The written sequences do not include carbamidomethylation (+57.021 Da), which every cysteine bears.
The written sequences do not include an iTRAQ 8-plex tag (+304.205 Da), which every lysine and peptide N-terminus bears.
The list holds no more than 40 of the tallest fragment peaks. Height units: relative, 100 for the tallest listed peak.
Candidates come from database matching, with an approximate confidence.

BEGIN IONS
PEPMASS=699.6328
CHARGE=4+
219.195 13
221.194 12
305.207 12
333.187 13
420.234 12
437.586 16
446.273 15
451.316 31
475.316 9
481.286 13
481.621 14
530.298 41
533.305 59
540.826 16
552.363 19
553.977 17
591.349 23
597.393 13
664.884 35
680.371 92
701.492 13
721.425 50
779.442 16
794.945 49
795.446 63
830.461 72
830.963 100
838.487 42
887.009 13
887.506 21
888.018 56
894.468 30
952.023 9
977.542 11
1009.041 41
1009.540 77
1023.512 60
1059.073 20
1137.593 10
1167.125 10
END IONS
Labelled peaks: 333.187 y(3) | 446.273 y(4) | 533.305 y(5) | 680.371 y(6) | 779.442 y(7) | 894.468 y(8) | 1023.512 y(9) | 420.234 b(1) | 540.826 b(4)++ | 591.349 b(5)++ | 664.884 b(6)++ | 721.425 b(7)++ | 794.945 b(8)++ | 830.461 b(9)++ | 887.009 b(10)++ | 1009.041 b(12)++ | 1167.125 b(15)-NH3++ | 795.446 b(8)++ M+1 | 830.963 b(9)++ M+1 | 887.506 b(10)++ M+1 | 1009.540 b(12)++ M+1
Peptide call: DVEKTFLM(ox)AIEDVFSITGR - 0.99
Modified residues: oxidation on M8; Theoretical neutral mass: 2794.5036 Da; Mass error: -0.6 ppm; Share of listed intensity explained: 70%; Backbone bonds with an ion: 14 of 18; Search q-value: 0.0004; Taxon: Phaeodactylum tricornutum; Order not shown by the fragments: V2-K4, T17-R19

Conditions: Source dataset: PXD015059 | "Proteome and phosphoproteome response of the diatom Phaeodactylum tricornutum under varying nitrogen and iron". The sample derives from Phaeodactylum tricornutum. The sample: material: cells. Proteins were cut into peptides with trypsin. Instrument of acquisition: LTQ Orbitrap Velos.